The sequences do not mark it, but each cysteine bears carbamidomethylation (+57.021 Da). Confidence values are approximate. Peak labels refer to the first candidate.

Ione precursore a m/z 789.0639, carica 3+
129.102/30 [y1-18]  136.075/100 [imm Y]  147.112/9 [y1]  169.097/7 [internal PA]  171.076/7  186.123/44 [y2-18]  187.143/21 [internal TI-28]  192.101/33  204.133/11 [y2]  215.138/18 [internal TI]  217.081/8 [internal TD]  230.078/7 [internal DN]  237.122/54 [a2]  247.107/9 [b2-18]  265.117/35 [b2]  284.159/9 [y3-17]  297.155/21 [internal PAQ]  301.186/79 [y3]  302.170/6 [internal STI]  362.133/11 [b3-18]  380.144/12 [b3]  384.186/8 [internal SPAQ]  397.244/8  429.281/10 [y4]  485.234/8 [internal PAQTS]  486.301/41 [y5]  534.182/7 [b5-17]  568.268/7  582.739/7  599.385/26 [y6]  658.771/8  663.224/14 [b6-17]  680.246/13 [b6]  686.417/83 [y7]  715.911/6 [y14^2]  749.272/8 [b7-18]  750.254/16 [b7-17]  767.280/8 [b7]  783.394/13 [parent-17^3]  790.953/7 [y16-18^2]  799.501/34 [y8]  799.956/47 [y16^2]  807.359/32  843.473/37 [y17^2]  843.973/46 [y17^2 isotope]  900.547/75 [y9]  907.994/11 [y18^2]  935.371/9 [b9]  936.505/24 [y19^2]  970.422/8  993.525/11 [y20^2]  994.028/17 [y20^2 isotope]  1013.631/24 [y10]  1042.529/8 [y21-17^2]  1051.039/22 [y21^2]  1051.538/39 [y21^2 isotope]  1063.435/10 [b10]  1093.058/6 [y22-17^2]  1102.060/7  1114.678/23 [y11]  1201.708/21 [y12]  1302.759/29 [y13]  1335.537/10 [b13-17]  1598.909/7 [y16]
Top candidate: YTDNGESPAQTSTITISIGKPGK
How sure: 99%
Could also be: none found
Mods: none | Theoretical neutral mass: 2364.1809 Da | Error: -4.7 ppm | Share of listed intensity explained: 92% | Source protein: Uncharacterized protein (NVIE_016740, A0A060HS03) | Residues: 574-596 | Precursor neutral mass: 2364.170 Da | Residues whose order the peaks leave open: Y1-T2, P8-A9

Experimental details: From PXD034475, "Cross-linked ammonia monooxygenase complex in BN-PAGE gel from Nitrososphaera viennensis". Taxon: Nitrososphaera viennensis EN76. The study investigates the subunit composition and structure of the archaeal ammonia monooxygenase (AMO) complex. This dataset holds the in-gel DSSO cross-linking of the AMO band cut from a blue-native PAGE gel of Nitrososphaera viennensis membrane extracts, one sample measured with and without FAIMS at several compensation voltages. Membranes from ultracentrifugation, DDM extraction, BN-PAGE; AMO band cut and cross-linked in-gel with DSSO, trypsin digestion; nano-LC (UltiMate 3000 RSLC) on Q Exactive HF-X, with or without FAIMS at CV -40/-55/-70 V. Conditions of this sample: strain: EN76; material: membrane protein complex (ammonia monooxygenase band); treatment: DSSO cross-linking; medium: freshwater medium with ammonium chloride and pyruvate, continuous culture; extract: DDM membrane extract, BN-PAGE band 7. For digestion, trypsin was used. Tandem mass spectra were obtained by HCD.